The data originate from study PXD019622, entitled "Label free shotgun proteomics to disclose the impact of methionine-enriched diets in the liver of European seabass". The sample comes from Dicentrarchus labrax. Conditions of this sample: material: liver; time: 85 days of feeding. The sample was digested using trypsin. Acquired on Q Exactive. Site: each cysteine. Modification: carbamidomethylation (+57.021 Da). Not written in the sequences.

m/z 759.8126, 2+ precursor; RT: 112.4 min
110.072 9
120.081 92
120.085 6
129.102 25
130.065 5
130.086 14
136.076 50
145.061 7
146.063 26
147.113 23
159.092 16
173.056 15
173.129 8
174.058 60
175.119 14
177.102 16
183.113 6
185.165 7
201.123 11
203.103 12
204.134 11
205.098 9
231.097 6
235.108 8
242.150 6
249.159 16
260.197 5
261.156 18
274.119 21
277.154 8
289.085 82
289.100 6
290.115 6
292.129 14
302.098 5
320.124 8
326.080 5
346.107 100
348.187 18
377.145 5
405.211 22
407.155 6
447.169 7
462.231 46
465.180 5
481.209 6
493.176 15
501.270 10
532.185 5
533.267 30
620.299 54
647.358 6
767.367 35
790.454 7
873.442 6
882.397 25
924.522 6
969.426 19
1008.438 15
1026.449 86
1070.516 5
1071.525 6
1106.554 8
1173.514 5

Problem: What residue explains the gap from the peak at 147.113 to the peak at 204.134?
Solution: The peaks are 57.021 apart, matching glycine (G) with residue mass 57.021.

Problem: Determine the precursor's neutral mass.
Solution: The expression (m/z − 1.00728) × 2 evaluates to 1517.611 Da.

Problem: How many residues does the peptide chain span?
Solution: Peptide length = 16 residues.

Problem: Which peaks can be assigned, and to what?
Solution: 120.08 immonium F, 129.10 y1-H2O, 130.09 y1-NH3, 145.06 int. GS, 146.06 a1, 147.11 y1, 173.06 int. DG, 174.06 b1, 177.10 int. GF-CO, 204.13 y2, 205.10 int. GF, 235.11 int. FS, 261.16 y3, 274.12 int. FGS-H2O, 289.09 b2, 292.13 int. FGS, 320.12 int. DGF, 346.11 b3, 348.19 y4, 377.15 int. DGFG, 405.21 y5, 407.16 int. FGSD, 462.23 y6, 465.18 a4, 493.18 b4, 532.19 b5-H2O, 533.27 y7, 620.30 y8, 767.37 y9, 882.40 y10, 969.43 y11, 1008.44 y12-H2O, 1026.45 y12, 1173.51 y13

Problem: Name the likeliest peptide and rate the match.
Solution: [Acetyl]-MDGFGSDFSAGGSGGK
Estimated probability: 99%
Competing matches: none close

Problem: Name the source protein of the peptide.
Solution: Mitochondrial import inner membrane translocase subunit (timm13, A0A8P4G4K1), residues 1 to 16.

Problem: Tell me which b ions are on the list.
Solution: b1, b2, b3 and b4.

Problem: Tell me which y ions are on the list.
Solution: y1, y2, y3, y4, y5, y6, y7, y8, y9, y10, y11, y12 and y13.